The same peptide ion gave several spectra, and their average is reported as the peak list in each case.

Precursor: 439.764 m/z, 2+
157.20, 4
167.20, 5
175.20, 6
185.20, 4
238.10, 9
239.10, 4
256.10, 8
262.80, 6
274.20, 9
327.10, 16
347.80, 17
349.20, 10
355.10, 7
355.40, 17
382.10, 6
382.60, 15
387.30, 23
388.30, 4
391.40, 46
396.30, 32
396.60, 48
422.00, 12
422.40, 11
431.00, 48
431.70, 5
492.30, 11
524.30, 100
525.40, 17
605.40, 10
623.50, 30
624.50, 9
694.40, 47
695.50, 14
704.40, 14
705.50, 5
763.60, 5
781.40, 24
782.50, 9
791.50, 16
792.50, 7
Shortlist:
1) PSAVHLVR (prob. 0.99)
Mods: none
Chemical formula: C39H67N13O10
Theoretical neutral mass: 877.5134 Da
Matched intensity: 70%
Backbone bonds with an ion: 7 of 7
Residues whose order the peaks leave open: none
Peak identities:
mz,ion
175.20,y1
274.20,y2
387.30,y3
524.30,y4
262.80,y4 2+
623.50,y5
694.40,y6
347.80,y6 2+
781.40,y7
391.40,y7 2+
185.20,b2
256.10,b3
355.10,b4
492.30,b5
605.40,b6
704.40,b7
763.60,y7-H2O
167.20,b2-H2O
238.10,b3-H2O
431.00,p-H2O 2+
388.30,y3 isotope
525.40,y4 isotope
624.50,y5 isotope
695.50,y6 isotope
705.50,b7 isotope
782.50,y7 isotope

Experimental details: Species of origin: Schizosaccharomyces pombe. Acquired with CID fragmentation. Fragment masses are of low resolution, good to about 0.5 m/z.